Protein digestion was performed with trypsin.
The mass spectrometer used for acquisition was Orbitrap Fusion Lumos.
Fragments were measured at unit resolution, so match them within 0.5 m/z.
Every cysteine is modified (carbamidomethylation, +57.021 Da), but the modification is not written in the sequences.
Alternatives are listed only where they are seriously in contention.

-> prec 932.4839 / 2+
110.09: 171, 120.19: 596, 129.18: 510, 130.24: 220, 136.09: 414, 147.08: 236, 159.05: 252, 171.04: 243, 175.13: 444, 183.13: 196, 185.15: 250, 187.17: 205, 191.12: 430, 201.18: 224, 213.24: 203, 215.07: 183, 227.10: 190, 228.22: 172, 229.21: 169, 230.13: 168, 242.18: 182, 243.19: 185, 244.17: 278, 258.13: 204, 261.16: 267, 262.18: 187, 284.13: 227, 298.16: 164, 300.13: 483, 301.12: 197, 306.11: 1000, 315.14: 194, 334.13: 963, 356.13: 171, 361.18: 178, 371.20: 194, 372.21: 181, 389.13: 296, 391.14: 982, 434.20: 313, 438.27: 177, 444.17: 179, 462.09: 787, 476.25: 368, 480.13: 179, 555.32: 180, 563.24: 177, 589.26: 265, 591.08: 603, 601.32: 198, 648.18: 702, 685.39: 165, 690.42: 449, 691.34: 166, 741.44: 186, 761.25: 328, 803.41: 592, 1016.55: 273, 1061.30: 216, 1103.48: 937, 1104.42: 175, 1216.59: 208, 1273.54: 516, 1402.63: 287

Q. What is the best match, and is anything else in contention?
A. (+26.02)-FCGAEGLSNVITLSTLR (confidence 90%)

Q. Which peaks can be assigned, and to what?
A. 306.11 [a2]; 391.14 [b3]; 334.13 [b2]; 1103.48 [y10]; 462.09 [b4]; 648.18 [b6]; 591.08 [b5]; 120.19 [F immonium]; 803.41 [y7]; 1273.54 [y12]; 690.42 [y6]; 175.13 [y1]; 476.25 [y4]; 761.25 [b7]; 434.20 [a4]; 389.13 [y3]; 1402.63 [y13]; 1016.55 [y9]; 589.26 [y5]; 1061.30 [b10]; 1216.59 [y11]; 371.20 [y3-H2O]; 444.17 [b4-H2O]; 563.24 [a5]; 1104.42 [y10 M+1]; 691.34 [y6 M+1]